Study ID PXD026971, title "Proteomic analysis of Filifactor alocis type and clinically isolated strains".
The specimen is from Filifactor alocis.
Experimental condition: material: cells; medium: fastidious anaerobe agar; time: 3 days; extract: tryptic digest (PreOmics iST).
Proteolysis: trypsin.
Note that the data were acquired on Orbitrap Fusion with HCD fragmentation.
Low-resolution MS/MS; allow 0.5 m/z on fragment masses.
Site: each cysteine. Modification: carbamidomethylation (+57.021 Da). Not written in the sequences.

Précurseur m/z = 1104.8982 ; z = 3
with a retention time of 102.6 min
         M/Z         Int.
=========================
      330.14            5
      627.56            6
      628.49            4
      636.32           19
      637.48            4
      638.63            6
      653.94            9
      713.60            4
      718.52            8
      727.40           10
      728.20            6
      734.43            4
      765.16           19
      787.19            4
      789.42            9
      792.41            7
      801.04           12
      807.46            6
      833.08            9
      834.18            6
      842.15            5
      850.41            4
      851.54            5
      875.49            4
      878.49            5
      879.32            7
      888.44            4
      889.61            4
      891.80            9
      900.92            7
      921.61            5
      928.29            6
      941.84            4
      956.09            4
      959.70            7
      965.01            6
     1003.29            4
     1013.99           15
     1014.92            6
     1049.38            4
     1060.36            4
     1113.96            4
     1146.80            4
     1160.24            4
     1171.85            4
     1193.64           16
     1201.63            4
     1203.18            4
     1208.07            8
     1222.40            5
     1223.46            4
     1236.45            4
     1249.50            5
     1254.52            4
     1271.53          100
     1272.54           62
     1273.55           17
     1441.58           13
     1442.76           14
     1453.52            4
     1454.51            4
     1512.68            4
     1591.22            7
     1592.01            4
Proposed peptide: ESGSAFKDGQIDAFFVTAGIPNTAVTELAVTR, good, 90%
Mods: none | Formula: C147H230N38O49 | Monoisotopic mass: 3311.6674 Da | Precursor error: +1.6 ppm | Matched intensity: 54% | Backbone bonds with an ion: 12 of 31 | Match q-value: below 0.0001 | Protein: TRAP transporter solute receptor, TAXI family (HMPREF0389_00704, D6GPT1) | Organism: Filifactor alocis | Neutral mass: 3311.673 Da
Ions assigned: 636.32 y12(2+); 653.94 b13(2+); 727.40 b14(2+); 789.42 y7; 801.04 b15(2+); 807.46 y16(2+); 850.41 b16(2+); 879.32 b9; 888.44 y8; 891.80 b17-H2O(2+); 900.92 b17(2+); 959.70 y9; 965.01 b19(2+); 1013.99 y29(3+); 1271.53 y12; 1272.54 y12 M+1; 1441.58 y14 or y27(2+); 1453.52 b14; 1454.51 b14 M+1; 1512.68 y15